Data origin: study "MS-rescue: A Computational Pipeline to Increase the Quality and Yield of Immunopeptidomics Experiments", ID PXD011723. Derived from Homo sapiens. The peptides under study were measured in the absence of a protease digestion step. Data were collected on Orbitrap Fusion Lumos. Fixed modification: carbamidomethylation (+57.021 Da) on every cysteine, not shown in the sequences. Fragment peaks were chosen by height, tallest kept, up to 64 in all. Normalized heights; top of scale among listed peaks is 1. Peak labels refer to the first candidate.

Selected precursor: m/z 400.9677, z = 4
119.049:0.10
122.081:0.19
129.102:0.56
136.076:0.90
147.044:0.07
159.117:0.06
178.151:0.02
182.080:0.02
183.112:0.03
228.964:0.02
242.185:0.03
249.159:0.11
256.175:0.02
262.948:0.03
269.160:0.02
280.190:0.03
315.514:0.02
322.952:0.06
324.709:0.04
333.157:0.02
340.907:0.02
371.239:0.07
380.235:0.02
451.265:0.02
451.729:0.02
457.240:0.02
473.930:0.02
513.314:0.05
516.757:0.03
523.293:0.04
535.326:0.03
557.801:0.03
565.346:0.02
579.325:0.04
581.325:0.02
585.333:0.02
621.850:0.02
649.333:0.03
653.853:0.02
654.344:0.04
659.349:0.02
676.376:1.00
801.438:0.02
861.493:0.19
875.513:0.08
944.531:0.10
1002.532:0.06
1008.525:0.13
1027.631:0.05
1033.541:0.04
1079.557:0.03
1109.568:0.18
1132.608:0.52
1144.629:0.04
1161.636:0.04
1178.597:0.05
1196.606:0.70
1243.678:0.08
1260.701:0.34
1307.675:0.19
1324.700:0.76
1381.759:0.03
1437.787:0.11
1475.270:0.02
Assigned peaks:
m/z 182.080: y1 +Y
m/z 451.265: y3 +RL
m/z 579.325: y4 +Q
m/z 676.376: y5 +P
m/z 861.493: y7 +GK
m/z 1008.525: y8 +M(ox)
m/z 1109.568: y9 +T
m/z 1196.606: y10 +S
m/z 1324.700: y11 +K
m/z 1437.787: y12 +I
m/z 653.853: b11(2+)
m/z 473.930: b12(3+) +L
m/z 659.349: y5-17
m/z 944.531: y8-64
m/z 1132.608: y10-64
m/z 1178.597: y10-18
m/z 1260.701: y11-64
m/z 1307.675: y11-17
m/z 654.344: y11-17(2+)
m/z 249.159: a2
m/z 242.185: internal-IK
m/z 333.157: internal-M(ox)GK
m/z 136.076: imm Y
Hits:
1) YIKSTM(ox)GKPQRLY - 99%
Modifications: oxidation on M6; Error: -1.6 ppm; Explained intensity: 71%; Source protein: Large ribosomal subunit protein uL1 (RPL10A, P62906); Residues: 205-217; Protein's organism: Homo sapiens; Observed mass: 1599.842 Da; Residues the ladder does not order: G7-K8